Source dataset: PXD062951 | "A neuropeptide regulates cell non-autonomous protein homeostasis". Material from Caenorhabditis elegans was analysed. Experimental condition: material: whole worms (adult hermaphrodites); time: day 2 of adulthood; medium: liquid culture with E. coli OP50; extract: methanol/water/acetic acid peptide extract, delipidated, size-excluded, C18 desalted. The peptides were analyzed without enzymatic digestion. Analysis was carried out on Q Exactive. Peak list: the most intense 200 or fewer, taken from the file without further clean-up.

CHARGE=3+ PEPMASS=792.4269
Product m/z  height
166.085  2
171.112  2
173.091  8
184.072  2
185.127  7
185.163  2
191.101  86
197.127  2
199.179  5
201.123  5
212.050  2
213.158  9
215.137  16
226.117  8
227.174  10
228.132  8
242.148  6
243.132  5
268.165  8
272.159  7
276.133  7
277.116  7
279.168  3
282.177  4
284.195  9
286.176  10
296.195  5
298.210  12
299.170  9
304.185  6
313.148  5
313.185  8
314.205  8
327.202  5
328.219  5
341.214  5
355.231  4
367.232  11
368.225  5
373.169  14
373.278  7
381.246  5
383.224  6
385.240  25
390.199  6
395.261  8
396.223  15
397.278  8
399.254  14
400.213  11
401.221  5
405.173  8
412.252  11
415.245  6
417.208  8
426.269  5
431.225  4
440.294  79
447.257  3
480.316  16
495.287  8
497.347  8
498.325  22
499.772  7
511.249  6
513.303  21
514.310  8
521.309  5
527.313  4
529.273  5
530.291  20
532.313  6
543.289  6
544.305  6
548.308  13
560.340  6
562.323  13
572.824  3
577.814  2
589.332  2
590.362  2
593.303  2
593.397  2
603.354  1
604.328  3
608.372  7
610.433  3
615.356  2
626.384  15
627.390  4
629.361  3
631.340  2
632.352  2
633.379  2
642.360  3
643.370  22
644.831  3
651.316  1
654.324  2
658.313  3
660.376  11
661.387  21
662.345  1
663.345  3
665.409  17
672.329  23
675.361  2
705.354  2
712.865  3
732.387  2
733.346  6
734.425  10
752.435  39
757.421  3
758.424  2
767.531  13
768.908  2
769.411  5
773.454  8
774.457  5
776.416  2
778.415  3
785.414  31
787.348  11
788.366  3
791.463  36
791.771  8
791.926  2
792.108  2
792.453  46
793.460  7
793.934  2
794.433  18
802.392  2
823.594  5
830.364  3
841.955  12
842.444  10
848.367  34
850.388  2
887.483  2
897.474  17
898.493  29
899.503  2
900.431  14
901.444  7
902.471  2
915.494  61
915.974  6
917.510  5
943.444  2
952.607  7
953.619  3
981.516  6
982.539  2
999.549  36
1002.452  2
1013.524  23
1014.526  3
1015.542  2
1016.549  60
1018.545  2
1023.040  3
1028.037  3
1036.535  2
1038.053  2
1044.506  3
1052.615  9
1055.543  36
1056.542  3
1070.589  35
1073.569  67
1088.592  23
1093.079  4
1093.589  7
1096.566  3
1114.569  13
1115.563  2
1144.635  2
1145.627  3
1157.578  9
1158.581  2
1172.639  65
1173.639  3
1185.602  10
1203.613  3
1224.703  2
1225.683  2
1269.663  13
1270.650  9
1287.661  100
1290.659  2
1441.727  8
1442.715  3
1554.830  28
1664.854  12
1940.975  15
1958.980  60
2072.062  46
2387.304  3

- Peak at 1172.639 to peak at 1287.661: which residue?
  Peak-to-peak difference 115.022; matches aspartate (D), residue mass 115.027.

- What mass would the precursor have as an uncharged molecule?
  The expression (m/z − 1.00728) × 3 evaluates to 2374.259 Da.

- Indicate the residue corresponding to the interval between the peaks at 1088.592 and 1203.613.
  With a residue mass of 115.027, aspartate (D) matches the gap of 115.021.

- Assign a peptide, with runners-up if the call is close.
  GRIIPQSYTGVDPGIQFELLTA
Assignment confidence: high

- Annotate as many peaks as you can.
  [(191.101, "y2"), (304.185, "y3"), (1088.592, "y10"), (1203.613, "y11"), (440.294, "b4"), (665.409, "b6"), (752.435, "b7"), (915.494, "b8"), (1016.549, "b9"), (1073.569, "b10"), (1172.639, "b11"), (1287.661, "b12"), (1441.727, "b14"), (1554.830, "b15"), (1958.980, "b18"), (2072.062, "b19"), (1036.535, "b19²⁺"), (1093.079, "b20²⁺"), (173.091, "y2-H2O"), (286.176, "y3-H2O"), (399.254, "y4-H2O"), (675.361, "y6-H2O"), (1070.589, "y10-H2O"), (1185.602, "y11-H2O"), (734.425, "b7-H2O"), (897.474, "b8-H2O"), (499.772, "b9-H2O²⁺"), (1055.543, "b10-H2O"), (577.814, "b11-H2O²⁺"), (1269.663, "b12-H2O"), (1270.650, "b12-NH3"), (712.865, "b14-NH3²⁺"), (768.908, "b15-H2O²⁺"), (769.411, "b15-NH3²⁺"), (1664.854, "b16-H2O"), (1940.975, "b18-H2O"), (1028.037, "b19-NH3²⁺"), (1144.635, "a11"), (171.112, "GI internal"), (197.127, "LT-H2O internal"), (199.179, "II-CO internal"), (215.137, "LT internal"), (226.117, "PQ internal"), (227.174, "II internal"), (242.148, "IQ internal"), (243.132, "EL internal"), (268.165, "PGI internal"), (276.133, "QF internal"), (277.116, "FE internal"), (299.170, "GIQ internal"), (313.148, "PQS internal"), (328.219, "LLT internal"), (373.169, "TGVD internal"), (390.199, "FEL internal"), (396.223, "PGIQ internal"), (405.173, "QFE internal"), (543.289, "PGIQF internal"), (672.329, "PGIQFE internal"), (1056.542, "b10-H2O iso1"), (1093.589, "b20²⁺ iso1"), (1173.639, "b11 iso1")]